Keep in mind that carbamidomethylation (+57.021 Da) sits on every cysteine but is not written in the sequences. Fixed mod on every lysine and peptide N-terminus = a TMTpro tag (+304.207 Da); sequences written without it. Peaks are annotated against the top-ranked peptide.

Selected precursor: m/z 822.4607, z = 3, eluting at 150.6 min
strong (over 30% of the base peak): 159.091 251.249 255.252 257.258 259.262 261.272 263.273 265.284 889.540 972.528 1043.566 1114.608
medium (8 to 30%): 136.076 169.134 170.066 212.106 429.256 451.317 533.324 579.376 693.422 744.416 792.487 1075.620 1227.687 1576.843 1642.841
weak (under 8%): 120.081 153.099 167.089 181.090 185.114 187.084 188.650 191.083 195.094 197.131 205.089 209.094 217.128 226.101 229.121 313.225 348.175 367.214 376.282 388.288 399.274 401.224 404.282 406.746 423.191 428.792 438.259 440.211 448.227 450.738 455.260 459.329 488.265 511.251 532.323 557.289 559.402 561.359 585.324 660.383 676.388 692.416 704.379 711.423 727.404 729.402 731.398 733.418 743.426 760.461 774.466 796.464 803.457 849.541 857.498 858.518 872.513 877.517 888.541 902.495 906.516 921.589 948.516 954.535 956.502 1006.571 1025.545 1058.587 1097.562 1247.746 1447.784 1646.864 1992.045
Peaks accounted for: {"y1": 451.32, "y2": 579.38, "y3": 693.42, "y4": 792.49, "y5": 889.54, "y6": 1075.62, "y8^2+": 676.39, "b1": 404.28, "b2": 533.32, "b4": 744.42, "b5": 857.50, "b6": 972.53, "b7": 1043.57, "b8": 1114.61, "b9": 1227.69, "b11": 1576.84, "y5-NH3": 872.51, "y6-NH3": 1058.59, "int PNLD": 440.21, "int PNLDA": 511.25, "immonium Y": 136.08, "immonium W": 159.09}
Assignment: VEPNLDAALYWPVNQK, 99%
Modifications: only the fixed ones; Formula: C102[13C]14H179N23[15N]4O31; Precursor mass error: -0.4 ppm; Explained intensity: 42%; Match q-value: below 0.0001; From protein: Matrix metalloproteinase-19 (Mmp19, G3HRK9); Position in protein: 376-391; Taxon: Cricetulus griseus; Precursor neutral mass: 2464.360 Da; Order not shown by the fragments: P3-N4

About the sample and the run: Material from Cricetulus griseus was analysed. Sample details: run type: fraction series; strain: CHO-K1 GS; material: cells; extract: tryptic peptides, high pH reversed-phase fraction; fraction: fraction 3. Enzyme used for proteolysis: trypsin. Spectrometer: timsTOF Pro.